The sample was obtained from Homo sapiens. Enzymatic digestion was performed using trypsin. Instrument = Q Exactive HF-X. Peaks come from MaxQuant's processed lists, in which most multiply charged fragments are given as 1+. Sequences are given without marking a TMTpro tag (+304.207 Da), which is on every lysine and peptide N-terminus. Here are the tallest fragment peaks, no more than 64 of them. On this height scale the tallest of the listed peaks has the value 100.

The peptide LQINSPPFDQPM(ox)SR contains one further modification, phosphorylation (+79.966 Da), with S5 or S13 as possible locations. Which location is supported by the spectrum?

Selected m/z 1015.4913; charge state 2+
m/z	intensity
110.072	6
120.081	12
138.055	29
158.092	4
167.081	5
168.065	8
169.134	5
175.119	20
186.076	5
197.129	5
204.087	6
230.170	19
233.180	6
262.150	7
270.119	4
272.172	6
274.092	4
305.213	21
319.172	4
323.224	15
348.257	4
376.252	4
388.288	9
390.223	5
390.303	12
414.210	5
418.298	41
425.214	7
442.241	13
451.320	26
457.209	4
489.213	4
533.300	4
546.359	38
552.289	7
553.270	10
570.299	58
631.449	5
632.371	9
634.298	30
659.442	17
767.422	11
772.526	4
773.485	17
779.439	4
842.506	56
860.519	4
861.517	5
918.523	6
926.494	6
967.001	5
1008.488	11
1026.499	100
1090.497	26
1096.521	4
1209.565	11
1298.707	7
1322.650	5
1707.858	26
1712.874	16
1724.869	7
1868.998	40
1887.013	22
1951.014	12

When tested against y2 at 262.150, y5 at 634.298 and y9 at 1090.497, the placement at S5 holds and the placement at S13 does not. The modified residue is S5: LQINS(ph)PPFDQPM(ox)SR.

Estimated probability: 99%
Identified fragments: 120.081 imm(F); 158.092 y1-NH3; 175.119 y1; 262.150 y2; 305.213 cleaved tag; 390.303 a1; 418.298 b1; 442.241 y4-CH4SO; 457.209 internal PPFD; 489.213 y4-NH3; 546.359 b2; 570.299 y5-CH4SO; 631.449 a3; 634.298 y5; 659.442 b3; 773.485 b4; 842.506 b5-H3PO4; 1026.499 y9-CH4SO; 1090.497 y9; 1298.707 b9-H3PO4